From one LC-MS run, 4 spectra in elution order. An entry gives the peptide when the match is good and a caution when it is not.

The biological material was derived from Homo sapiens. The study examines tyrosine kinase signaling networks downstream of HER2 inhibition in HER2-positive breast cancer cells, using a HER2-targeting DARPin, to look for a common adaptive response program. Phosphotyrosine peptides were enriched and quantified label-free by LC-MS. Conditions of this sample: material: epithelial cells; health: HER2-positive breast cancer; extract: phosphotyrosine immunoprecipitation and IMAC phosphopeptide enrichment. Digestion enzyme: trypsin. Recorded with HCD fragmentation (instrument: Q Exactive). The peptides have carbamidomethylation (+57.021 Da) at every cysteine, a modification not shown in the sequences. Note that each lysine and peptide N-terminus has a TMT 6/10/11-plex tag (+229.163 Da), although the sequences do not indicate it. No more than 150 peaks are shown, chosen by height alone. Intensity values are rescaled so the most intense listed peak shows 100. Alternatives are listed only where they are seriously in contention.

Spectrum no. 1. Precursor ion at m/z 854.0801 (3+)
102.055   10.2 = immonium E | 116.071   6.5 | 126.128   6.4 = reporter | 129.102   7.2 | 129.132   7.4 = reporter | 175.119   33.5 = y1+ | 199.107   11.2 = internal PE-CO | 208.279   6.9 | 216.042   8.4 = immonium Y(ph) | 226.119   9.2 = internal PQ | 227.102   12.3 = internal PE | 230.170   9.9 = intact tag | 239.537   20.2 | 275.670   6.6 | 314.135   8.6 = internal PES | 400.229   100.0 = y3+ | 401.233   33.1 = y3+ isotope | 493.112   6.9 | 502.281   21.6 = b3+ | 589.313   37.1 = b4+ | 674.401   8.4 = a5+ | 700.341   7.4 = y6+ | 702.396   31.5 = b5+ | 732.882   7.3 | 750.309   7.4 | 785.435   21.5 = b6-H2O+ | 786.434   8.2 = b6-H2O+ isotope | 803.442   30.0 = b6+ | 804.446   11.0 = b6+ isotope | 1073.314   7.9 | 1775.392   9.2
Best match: SGQSLTVPESTY(ph)TSIQGDPQR
Reliability: 0.55
Alternatives: SGQSLTVPESTYTS(ph)IQGDPQR (confidence 0.10); SGQSLTVPESTYT(ph)SIQGDPQR (confidence 0.10); SGQSLTVPES(ph)TYTSIQGDPQR (confidence 0.05)

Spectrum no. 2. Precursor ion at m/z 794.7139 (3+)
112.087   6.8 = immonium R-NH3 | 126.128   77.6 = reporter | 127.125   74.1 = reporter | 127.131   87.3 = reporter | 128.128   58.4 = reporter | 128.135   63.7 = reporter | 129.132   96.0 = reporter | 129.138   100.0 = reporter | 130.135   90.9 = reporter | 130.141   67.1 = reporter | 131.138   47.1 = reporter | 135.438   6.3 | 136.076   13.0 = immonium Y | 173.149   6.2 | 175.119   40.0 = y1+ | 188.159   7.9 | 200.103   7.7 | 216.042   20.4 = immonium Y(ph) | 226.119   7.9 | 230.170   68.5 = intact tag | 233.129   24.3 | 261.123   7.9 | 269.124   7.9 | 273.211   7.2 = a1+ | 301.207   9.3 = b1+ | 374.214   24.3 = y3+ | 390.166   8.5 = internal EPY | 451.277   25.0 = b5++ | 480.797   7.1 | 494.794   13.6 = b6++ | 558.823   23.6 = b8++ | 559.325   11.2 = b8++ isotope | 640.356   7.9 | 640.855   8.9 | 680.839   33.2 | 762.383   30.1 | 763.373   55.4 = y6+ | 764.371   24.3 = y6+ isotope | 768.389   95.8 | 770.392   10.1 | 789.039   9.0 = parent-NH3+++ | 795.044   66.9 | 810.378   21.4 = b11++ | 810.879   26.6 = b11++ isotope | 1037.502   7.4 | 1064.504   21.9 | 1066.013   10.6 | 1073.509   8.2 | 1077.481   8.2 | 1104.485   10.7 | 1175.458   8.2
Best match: AGKGESAGY(ph)MEPYEAQR
Reliability: 0.90
Calculated monoisotopic mass: 2381.1129 Da; Order not fixed by the main ion series: G2-E5, A7-G8, Y9-E11, P12-E14, A15-Q16

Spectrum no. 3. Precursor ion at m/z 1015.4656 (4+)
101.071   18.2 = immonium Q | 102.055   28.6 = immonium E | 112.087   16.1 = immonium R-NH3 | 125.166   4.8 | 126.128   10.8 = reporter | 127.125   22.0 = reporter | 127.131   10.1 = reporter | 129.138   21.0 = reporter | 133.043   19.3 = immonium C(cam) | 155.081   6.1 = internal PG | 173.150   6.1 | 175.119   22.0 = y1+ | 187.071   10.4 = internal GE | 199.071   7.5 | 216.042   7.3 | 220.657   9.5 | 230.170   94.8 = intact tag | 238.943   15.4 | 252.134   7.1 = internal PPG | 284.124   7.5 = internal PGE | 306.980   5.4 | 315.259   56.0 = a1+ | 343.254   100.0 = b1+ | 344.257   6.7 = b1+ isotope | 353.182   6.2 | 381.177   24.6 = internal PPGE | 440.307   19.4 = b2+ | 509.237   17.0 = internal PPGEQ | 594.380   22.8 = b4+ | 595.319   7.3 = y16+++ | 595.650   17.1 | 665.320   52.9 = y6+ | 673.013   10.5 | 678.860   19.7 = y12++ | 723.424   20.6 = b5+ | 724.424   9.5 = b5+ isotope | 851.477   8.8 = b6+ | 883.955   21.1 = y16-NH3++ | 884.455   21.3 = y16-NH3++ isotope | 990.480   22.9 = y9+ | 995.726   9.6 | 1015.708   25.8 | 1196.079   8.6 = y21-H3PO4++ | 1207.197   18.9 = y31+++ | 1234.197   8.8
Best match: LPPGEQCEGEEDTEYMT(ph)PSSRPLRPLDTSQSSR
Reliability: 0.30
Alternatives: LPPGEQCEGEEDTEYMTPS(ph)SRPLRPLDTSQSSR (confidence 0.15); LPPGEQCEGEEDT(ph)EYMTPSSRPLRPLDTSQSSR (confidence 0.15); LPPGEQCEGEEDTEYMTPSS(ph)RPLRPLDTSQSSR (confidence 0.15)

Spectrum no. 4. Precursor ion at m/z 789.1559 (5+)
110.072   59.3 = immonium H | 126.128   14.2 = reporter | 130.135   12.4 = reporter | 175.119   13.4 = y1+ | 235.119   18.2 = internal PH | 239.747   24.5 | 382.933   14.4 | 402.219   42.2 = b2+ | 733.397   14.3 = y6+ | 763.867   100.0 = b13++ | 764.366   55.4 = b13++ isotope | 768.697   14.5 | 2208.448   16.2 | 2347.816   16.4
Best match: GDPAREEVAGAEDLPHAGGEDHGEEPNY(ph)PSVFQR
Reliability: 0.60